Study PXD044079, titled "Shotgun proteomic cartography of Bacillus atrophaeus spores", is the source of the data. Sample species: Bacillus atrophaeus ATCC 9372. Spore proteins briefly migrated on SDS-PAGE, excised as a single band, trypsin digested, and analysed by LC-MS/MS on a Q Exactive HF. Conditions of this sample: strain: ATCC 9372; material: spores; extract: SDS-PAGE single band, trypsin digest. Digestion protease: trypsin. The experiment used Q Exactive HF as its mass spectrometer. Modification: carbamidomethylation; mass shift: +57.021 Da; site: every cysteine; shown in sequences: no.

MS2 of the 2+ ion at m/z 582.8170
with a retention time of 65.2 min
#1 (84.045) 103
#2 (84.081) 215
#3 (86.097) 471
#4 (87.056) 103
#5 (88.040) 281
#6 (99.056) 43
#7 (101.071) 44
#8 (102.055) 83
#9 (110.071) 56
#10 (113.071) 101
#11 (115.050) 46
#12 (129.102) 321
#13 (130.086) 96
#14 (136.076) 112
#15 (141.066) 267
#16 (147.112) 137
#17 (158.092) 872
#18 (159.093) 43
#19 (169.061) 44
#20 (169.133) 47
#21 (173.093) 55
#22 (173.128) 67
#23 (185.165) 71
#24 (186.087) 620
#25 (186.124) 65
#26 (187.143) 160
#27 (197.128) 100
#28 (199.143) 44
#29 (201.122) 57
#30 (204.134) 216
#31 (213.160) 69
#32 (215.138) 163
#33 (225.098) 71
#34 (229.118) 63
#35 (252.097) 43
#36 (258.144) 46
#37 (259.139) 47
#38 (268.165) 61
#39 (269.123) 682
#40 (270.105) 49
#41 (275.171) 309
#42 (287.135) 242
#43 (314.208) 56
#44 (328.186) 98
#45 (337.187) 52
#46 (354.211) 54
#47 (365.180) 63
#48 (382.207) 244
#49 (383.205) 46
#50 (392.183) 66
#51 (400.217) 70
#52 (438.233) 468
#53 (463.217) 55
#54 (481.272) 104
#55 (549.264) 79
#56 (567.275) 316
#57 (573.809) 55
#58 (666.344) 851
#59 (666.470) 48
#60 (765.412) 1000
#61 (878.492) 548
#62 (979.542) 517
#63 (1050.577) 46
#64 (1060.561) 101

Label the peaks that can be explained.
765.412 is y7 | 158.092 is a2 | 666.344 is y6 | 269.123 is b3-H2O | 186.087 is b2 | 878.492 is y8 | 979.542 is y9 | 86.097 is L/I immonium | 438.233 is y4 | 129.102 is y1-H2O | 567.275 is y5 | 275.171 is y3 | 382.207 is b4-H2O | 287.135 is b3 | 204.134 is y2 | 84.081 is K-NH3 immonium | 215.138 is internal TL | 187.143 is internal TL-CO | 147.112 is y1 | 136.076 is Y immonium | 481.272 is b5-H2O | 87.056 is a1 | 84.045 is E-H2O immonium | 197.128 is internal TL-H2O | 328.186 is internal VVE | 130.086 is y1-NH3 | 102.055 is E immonium | 549.264 is y5-H2O | 185.165 is internal LV-CO | 400.217 is b4 | 213.160 is internal LV | 392.183 is internal VEY | 186.124 is y2-H2O | 229.118 is internal VE | 201.122 is internal VE-CO | 314.208 is internal TLV | 573.809 is precursor-H2O++ | 463.217 is internal VEYA | 173.093 is internal AT | 270.105 is b3-NH3 | 259.139 is a3 | 1050.577 is y10 | 258.144 is y3-NH3 | 169.061 is b2-NH3 | 199.143 is internal VV | 159.093 is a2 isotope

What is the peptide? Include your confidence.
NATLVVEYAGK [secure, 99%]

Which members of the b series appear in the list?
b2, b3 and b4.

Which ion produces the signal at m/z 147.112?
Peak m/z 147.112 -> y1: the last residue (K), charge 1+.